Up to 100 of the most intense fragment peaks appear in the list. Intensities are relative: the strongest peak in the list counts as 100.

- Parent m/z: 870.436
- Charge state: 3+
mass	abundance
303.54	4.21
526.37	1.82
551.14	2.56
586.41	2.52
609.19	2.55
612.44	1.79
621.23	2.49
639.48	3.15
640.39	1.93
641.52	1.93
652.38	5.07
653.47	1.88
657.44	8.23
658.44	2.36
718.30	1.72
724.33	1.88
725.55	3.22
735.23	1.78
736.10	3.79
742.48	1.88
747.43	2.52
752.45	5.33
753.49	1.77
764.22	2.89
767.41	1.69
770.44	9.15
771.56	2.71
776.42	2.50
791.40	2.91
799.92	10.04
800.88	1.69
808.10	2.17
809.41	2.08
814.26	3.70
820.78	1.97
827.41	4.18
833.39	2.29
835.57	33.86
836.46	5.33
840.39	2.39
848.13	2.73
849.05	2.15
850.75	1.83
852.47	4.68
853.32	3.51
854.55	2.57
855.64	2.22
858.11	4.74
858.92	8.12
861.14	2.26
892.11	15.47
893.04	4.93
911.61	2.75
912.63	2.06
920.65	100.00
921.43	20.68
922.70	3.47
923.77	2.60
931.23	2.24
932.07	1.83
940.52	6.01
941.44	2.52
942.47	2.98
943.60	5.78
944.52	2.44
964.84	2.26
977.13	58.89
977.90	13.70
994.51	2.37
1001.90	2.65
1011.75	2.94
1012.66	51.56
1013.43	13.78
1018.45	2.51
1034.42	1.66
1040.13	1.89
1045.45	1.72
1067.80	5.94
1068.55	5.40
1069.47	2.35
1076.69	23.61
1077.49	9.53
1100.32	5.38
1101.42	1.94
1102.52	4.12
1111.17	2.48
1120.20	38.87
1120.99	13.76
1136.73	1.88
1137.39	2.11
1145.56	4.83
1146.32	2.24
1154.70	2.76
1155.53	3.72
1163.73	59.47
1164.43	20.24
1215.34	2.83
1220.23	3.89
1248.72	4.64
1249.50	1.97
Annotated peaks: 586.41: b6 | 652.38: y5 | 653.47: y5 iso1 | 657.44: b7 | 658.44: b7 iso1 | 752.45: b8-H2O | 753.49: b8-H2O iso1 | 770.44: b8 | 771.56: b8 iso1 | 799.92: y14^2 | 809.41: b9-H2O | 827.41: b9 | 835.57: y15^2 | 892.11: y16^2 | 920.65: y17^2 | 940.52: b10 | 941.44: b10 iso1 | 977.13: y18^2 | 1012.66: y19^2 | 1076.69: y20^2 | 1100.32: y9 | 1101.42: y9 iso1 | 1120.20: y21^2 | 1163.73: y22^2 | 1220.23: y23^2 | 1248.72: y24^2
Plausible peptides:
- IGISSQALGIAQAALDC[Methylthio]AIDYADKR (99%)
Bond coverage: 13 of 24
Taxon: Bemisia tabaci
Observed mass: 2608.286 Da
Order not fixed by the main ion series: Q12-D16, C17-D20, Y21-R25

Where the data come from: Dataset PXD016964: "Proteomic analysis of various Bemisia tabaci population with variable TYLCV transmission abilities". Organism(s): Bemisia tabaci. Recorded for this sample: material: whole adult insects; medium: cotton seedlings. The protease used was trypsin. Run on LTQ Orbitrap Velos. The fragment scans are low resolution (about ±0.5 m/z).